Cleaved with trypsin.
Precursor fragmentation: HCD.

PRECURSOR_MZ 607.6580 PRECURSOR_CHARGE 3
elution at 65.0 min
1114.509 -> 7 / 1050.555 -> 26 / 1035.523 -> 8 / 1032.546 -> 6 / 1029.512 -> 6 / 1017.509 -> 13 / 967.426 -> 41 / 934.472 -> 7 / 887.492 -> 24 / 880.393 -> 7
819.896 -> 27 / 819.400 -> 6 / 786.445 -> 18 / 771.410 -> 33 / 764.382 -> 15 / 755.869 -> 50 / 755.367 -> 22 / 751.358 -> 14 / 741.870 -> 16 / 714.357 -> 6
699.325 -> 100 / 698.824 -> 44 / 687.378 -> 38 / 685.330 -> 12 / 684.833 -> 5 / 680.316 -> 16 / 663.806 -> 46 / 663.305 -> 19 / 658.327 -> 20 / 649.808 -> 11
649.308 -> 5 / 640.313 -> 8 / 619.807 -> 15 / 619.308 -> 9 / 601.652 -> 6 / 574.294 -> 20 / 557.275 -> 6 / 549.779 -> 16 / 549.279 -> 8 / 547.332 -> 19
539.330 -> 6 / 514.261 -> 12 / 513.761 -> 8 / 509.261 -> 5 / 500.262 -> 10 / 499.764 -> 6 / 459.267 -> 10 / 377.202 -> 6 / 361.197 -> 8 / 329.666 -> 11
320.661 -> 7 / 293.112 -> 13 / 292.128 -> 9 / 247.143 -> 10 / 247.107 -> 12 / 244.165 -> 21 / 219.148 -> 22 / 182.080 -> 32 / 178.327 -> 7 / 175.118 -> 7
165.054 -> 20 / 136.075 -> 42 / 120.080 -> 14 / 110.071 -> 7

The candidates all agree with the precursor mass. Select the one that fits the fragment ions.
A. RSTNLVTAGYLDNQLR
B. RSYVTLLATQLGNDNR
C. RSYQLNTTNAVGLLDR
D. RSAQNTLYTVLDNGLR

D: RSAQNTLYTVLDNGLR. Compare the matched b and y ions: 1 for A, 1 for B, 1 for C and 13 for D.

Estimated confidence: 99%
Interpreted peaks: Imm-Y 136.075, y1 175.118, b6-H2O 2+ 320.661, b6 2+ 329.666, b7-H2O 2+ 377.202, y4 459.267, b9-H2O 2+ 509.261, b5 557.275, y5 574.294, parent-H2O 3+ 601.652, b6-H2O 640.313, b6 658.327, y6 687.378, b7 771.410, y7 786.445, y8 887.492, b8 934.472, b9-H2O 1017.509, y9-H2O 1032.546, b9 1035.523, y9 1050.555